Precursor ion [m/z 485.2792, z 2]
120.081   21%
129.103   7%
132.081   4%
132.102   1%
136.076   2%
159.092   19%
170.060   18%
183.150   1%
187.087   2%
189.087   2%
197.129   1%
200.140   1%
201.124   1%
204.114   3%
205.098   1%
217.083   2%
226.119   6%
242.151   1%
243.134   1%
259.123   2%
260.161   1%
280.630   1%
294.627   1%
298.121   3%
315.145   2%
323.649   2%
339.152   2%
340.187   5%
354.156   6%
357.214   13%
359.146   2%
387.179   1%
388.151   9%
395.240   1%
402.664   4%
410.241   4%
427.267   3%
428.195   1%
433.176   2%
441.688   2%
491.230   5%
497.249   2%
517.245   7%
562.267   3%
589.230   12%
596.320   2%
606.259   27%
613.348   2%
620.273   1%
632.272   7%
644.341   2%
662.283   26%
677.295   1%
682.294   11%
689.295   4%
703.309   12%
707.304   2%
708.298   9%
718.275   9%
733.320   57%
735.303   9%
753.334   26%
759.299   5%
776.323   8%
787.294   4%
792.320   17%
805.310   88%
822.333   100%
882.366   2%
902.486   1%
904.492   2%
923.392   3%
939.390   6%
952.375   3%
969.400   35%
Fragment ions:
- y1 +I, 132.10
- y2 +Q, 260.16
- y3 +P, 357.21
- b2 +WQ, 315.15
- b5 +AKV, 613.35
- y2-H2O, 242.15
- y2-NH3, 243.13
- y3-NH3, 340.19
- b2-NH3, 298.12
- b4-NH3, 497.25
- b5-NH3, 596.32
- imm(W), 159.09
Assignment: WQAKVPQI
Reliability: 90%
Competing matches: none close
Mods: none
Theoretical neutral mass: 968.5444 Da
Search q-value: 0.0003
Protein match: Cytoplasmic dynein 1 heavy chain 1 (DYNC1H1, Q14204)
Protein positions: 2548-2555
Species: Homo sapiens
Precursor neutral mass: 968.544 Da

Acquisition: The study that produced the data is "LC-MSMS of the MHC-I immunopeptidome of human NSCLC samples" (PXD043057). Species: Homo sapiens. Proteogenomic study of the MHC class I immunopeptidome of primary non-small cell lung cancer tumors, using sample-specific RNA-seq databases to identify MHC I-associated peptides and classify them as mutated or unmutated tumor antigens. All runs are tumor samples from individual patients, some injected twice, with no treatment or control groups. Experimental condition: material: lung tumor tissue; clinical group: non-small cell lung carcinoma; extract: MHC class I immunoprecipitation (W6/32), eluted peptides. Digestion protocol: none (no protease). The instrument in this experiment was orbitrap.